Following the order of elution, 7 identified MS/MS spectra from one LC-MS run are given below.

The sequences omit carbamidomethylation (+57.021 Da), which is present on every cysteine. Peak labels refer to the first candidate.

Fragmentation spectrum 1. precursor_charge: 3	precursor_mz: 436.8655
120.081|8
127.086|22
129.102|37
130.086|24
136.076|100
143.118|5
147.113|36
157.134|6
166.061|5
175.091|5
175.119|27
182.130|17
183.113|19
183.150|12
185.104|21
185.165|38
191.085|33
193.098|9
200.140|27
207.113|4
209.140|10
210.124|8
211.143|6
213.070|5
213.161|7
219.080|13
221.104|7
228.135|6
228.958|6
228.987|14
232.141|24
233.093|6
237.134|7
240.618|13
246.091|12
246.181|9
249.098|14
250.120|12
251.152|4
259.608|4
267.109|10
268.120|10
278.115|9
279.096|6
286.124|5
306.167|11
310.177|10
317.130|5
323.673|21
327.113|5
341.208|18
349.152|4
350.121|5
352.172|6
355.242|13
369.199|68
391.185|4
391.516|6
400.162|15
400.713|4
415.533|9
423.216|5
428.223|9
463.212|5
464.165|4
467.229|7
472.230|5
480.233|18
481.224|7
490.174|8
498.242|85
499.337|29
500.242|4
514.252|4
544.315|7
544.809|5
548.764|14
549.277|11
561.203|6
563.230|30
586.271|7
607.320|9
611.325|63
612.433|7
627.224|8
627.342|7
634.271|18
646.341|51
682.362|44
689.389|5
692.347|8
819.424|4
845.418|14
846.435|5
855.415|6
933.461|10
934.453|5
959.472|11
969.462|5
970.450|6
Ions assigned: 136.08 (immonium Y); 175.12 (y1); 185.10 (y3++); 191.09 (a2); 219.08 (b2); 232.14 (y2); 240.62 (y4-H2O++); 246.09 (internal MN); 249.10 (internal EH-H2O); 250.12 (internal NY-CO); 267.11 (internal EH); 278.12 (internal NY); 286.12 (b3-CH4SO); 306.17 (y5++); 317.13 (internal AMN); 349.15 (internal NYA); 350.12 (b3); 352.17 (y3-NH3); 369.20 (y3); 400.16 (b4-CH4SO); 415.53 (prec-CH4SO+++); 423.22 (y7++); 464.17 (b4); 480.23 (y8++); 498.24 (y4); 563.23 (b5-CH4SO); 611.33 (y5); 627.22 (b5); 682.36 (y6); 845.42 (y7); 959.47 (y8)
Suggested sequence: M(ox)AMNYAIEHGR 0.95
Modified residues: oxidation on M1
Precursor neutral mass: 1307.575 Da

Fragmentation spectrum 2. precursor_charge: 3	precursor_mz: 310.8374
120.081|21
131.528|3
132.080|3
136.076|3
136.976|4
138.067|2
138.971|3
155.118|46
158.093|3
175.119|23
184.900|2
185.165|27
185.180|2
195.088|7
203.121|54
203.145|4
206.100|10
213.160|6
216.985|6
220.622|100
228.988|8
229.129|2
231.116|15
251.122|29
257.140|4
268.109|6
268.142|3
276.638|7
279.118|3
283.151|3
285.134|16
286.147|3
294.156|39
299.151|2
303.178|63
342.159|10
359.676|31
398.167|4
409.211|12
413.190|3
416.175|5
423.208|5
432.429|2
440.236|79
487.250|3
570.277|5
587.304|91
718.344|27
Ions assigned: 120.08 (immonium F); 158.09 (y1-NH3); 175.12 (y1); 185.17 (a2); 195.09 (internal HG); 203.12 (internal VM-CO); 213.16 (b2); 220.62 (y4++); 229.13 (y2-NH3); 231.12 (internal VM); 251.12 (internal MF-CO); 257.14 (internal FH-CO); 279.12 (internal MF); 285.13 (internal FH); 294.16 (y5++); 303.18 (y3); 342.16 (internal FHG); 359.68 (y6++); 409.21 (y7++); 413.19 (internal FHGA); 416.18 (internal MFH); 423.21 (y4-NH3); 440.24 (y4); 570.28 (y5-NH3); 587.30 (y5); 718.34 (y6)
Suggested sequence: IVMFHGAR 0.99
Modified residues: none
Precursor neutral mass: 929.490 Da

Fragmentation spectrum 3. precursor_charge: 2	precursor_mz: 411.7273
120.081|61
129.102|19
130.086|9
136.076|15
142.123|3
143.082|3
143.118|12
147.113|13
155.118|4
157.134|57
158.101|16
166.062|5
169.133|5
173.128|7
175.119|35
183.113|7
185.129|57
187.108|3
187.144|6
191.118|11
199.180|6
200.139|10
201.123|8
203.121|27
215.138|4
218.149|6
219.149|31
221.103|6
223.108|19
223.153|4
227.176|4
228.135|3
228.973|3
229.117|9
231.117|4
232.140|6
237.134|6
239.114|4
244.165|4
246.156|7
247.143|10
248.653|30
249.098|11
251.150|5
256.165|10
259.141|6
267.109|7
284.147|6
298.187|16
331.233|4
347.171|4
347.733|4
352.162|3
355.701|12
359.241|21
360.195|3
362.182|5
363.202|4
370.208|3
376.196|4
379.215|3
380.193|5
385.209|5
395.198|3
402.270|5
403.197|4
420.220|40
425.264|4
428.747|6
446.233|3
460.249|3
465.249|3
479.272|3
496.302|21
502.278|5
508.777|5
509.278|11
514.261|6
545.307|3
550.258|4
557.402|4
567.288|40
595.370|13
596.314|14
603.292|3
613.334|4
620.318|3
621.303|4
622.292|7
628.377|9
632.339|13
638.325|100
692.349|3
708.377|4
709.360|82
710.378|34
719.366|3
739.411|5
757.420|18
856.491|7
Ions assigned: 120.08 (immonium F); 143.08 (internal AA); 157.13 (a2); 175.12 (y1); 185.13 (b2); 256.17 (b3); 259.14 (y2-NH3); 284.15 (y5++); 347.17 (internal AAFG); 363.20 (y3); 403.20 (y4-NH3); 420.22 (y4); 550.26 (y5-NH3); 567.29 (y5); 620.32 (y6-H2O); 621.30 (y6-NH3); 638.33 (y6); 709.36 (y7)
Suggested sequence: IAAFGSTR 0.99
Modified residues: none
Precursor neutral mass: 821.440 Da
Likely also present: LDVHIAR (2+), giving 229.12 (b2); 246.16 (y2); 359.24 (y3); 465.25 (b4); 496.30 (y4); 595.37 (y5)

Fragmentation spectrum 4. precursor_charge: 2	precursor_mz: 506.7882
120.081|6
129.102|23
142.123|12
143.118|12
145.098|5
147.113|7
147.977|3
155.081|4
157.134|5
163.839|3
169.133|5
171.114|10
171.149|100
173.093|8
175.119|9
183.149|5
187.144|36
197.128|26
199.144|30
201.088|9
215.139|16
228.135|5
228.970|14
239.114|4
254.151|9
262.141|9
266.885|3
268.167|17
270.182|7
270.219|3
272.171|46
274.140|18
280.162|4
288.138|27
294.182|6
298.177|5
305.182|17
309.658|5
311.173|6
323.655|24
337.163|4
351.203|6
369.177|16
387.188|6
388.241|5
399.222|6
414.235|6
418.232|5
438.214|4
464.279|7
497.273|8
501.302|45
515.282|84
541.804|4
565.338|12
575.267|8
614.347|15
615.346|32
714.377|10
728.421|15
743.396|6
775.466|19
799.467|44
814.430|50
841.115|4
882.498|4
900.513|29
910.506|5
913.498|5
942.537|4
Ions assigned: 129.10 (y1-H2O); 147.11 (y1); 171.15 (a2); 199.14 (b2); 254.15 (internal VPG); 262.14 (y2); 270.18 (b3); 369.18 (internal PGVD); 399.22 (b4); 418.23 (y4); 497.27 (y5-H2O); 515.28 (y5); 614.35 (y6); 743.40 (y7); 814.43 (y8); 913.50 (y9)
Suggested sequence: VVAEVPGVDK 0.99
Modified residues: none
Precursor neutral mass: 1011.562 Da
Likely also present: THAQHAVPITLGFK (3+), giving 239.11 (b2); 294.18 (y2); 351.20 (y3); 565.34 (y5); 575.27 (b5); 775.47 (y7)

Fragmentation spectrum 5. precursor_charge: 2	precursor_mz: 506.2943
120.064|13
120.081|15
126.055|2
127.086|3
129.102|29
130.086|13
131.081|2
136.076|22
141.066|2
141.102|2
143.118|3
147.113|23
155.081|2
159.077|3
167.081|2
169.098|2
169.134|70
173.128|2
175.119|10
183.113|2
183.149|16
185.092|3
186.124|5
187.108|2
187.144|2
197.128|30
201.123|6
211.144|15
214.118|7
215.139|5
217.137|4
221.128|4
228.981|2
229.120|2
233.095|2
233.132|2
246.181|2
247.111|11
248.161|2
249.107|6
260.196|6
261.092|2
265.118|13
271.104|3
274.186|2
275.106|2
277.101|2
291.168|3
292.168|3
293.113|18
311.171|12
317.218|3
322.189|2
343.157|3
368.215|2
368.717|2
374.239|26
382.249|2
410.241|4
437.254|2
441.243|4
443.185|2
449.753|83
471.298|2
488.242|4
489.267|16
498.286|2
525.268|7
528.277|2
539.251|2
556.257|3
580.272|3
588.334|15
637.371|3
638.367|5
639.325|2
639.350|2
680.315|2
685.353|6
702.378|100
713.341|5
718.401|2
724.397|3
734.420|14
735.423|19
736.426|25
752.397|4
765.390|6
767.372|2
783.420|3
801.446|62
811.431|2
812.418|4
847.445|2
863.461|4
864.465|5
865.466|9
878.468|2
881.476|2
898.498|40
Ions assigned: 129.10 (y1-H2O); 130.09 (y1-NH3); 147.11 (y1); 169.13 (internal PV-CO); 183.15 (a2); 186.12 (internal VN-CO); 197.13 (internal PV); 211.14 (b2); 214.12 (internal VN); 260.20 (y2); 311.17 (internal PVN); 317.22 (y3); 374.24 (y4); 410.24 (internal PVNV); 441.24 (y9-NH3++); 449.75 (y9++); 489.27 (y5); 525.27 (internal PVNVD); 588.33 (y6); 685.35 (y7-NH3); 702.38 (y7); 724.40 (a8); 752.40 (b8); 801.45 (y8); 881.48 (y9-NH3); 898.50 (y9)
Suggested sequence: IPVNVDGGLK 0.99
Modified residues: none
Precursor neutral mass: 1010.574 Da

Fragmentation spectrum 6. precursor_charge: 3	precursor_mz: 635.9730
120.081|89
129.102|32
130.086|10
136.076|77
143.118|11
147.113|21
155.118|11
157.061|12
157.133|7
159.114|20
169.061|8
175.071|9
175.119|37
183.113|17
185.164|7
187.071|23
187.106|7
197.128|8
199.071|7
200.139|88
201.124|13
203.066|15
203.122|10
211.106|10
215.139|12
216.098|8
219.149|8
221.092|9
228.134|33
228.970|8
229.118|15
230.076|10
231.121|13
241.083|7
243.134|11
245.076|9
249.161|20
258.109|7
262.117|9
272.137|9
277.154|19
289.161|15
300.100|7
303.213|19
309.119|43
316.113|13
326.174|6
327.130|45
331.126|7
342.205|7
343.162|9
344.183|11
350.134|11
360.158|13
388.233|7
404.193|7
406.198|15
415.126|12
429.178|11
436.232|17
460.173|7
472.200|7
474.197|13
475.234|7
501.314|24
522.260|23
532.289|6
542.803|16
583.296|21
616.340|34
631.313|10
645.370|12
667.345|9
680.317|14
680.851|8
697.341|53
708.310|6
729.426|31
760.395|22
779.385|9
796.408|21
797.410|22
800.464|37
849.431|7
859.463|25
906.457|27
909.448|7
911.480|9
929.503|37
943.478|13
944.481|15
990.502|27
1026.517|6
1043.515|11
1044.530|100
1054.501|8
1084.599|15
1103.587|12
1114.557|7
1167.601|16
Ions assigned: 120.08 (immonium F); 136.08 (immonium Y); 169.06 (b2-H2O); 175.12 (y1); 187.07 (b2); 300.10 (b3-H2O); 415.13 (b4-H2O); 475.23 (y3); 522.26 (y8++); 631.31 (y10++); 680.85 (y11++); 849.43 (y6); 906.46 (y7); 1043.52 (y8); 1114.56 (y9)
Suggested sequence: EGMDLVFAHGFNIHYR 0.99
Modified residues: none
Precursor neutral mass: 1904.897 Da

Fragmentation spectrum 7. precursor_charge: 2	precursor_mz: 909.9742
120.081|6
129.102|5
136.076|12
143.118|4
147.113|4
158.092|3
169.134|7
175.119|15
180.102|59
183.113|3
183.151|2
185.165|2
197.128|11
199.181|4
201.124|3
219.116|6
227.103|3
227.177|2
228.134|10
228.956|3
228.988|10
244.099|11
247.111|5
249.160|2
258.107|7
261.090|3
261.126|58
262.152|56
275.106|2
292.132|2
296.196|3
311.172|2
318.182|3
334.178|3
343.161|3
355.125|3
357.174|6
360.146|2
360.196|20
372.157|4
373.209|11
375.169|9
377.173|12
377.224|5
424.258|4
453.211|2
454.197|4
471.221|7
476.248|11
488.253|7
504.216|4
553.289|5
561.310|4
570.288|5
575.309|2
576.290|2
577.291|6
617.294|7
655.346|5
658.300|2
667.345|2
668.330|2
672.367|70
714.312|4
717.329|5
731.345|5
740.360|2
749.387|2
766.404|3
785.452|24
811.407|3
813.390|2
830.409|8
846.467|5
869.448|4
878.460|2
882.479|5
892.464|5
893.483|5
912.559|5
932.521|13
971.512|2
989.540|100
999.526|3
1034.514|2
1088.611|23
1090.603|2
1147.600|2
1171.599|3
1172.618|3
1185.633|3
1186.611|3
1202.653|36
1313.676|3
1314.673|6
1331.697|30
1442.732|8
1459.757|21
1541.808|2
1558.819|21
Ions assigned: 120.08 (immonium F); 158.09 (y1-NH3); 175.12 (y1); 197.13 (b2-CH4SO); 219.12 (internal M(ox)V-CO); 228.13 (internal VQ); 247.11 (internal M(ox)V); 258.11 (internal QE); 261.13 (b2); 262.15 (y2); 296.20 (b3-CH4SO); 318.18 (internal GFL); 343.16 (internal ENV); 360.20 (b3); 375.17 (internal M(ox)VQ); 377.17 (y3); 424.26 (b4-CH4SO); 471.22 (b4-NH3); 476.25 (y4); 488.25 (b4); 504.22 (internal M(ox)VQE); 575.31 (y5); 617.29 (b5); 655.35 (y6-NH3); 667.35 (b6-CH4SO); 672.37 (y6); 714.31 (b6-NH3); 731.35 (b6); 785.45 (y7); 813.39 (b7-NH3); 830.41 (b7); 932.52 (y8); 989.54 (y9); 1088.61 (y10); 1185.63 (y11-NH3); 1202.65 (y11); 1313.68 (y12-H2O); 1314.67 (y12-NH3); 1331.70 (y12); 1442.73 (y13-NH3); 1459.76 (y13); 1541.81 (y14-NH3); 1558.82 (y14)
Suggested sequence: IM(ox)VQENVGFLPVVDSR 0.99
Modified residues: oxidation on M2
Precursor neutral mass: 1817.934 Da

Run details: The sample: organism: Metallosphaera javensis; material: whole cells; treatment: none (host monoculture). The protein sample was treated with trypsin for digestion. Tandem mass spectra were obtained on Orbitrap Exploris 480 by means of HCD fragmentation.